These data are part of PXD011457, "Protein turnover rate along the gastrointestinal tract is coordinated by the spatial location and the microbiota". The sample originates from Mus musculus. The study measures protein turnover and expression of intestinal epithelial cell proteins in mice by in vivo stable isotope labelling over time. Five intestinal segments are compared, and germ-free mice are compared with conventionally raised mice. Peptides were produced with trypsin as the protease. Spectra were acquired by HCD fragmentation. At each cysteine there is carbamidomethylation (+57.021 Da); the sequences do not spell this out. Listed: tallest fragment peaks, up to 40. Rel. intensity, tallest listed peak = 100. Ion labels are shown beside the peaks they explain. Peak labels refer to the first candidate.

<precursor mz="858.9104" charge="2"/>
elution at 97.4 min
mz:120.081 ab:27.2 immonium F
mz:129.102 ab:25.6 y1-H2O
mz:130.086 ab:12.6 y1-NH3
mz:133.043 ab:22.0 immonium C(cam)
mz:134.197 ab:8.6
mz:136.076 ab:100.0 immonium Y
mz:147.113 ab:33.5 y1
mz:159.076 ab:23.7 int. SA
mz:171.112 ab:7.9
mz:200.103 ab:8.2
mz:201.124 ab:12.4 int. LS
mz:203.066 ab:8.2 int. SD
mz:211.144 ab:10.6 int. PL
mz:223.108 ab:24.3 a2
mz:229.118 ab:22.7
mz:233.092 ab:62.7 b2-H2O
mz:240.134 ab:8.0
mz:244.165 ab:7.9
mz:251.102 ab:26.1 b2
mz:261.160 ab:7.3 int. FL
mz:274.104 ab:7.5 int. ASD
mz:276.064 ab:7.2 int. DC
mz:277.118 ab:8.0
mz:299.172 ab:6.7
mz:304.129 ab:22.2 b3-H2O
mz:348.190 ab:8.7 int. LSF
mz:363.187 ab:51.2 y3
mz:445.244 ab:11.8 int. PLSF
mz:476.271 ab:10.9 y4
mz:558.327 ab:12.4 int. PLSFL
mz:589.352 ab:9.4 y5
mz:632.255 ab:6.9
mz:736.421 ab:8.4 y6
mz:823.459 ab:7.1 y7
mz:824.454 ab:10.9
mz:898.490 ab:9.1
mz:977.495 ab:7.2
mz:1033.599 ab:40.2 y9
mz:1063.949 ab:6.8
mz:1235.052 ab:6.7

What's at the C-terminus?
Lysine, written K.

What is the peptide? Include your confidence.
YSASDCPLSFLISEK - 99%

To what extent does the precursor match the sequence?
A theoretical m/z of 858.9111 puts the error at -0.8 ppm.

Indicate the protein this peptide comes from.
Transcription regulator protein BACH1 (Bach1, P97302), residues 644 to 658.

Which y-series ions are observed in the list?
y1, y3, y4, y5, y6, y7 and y9.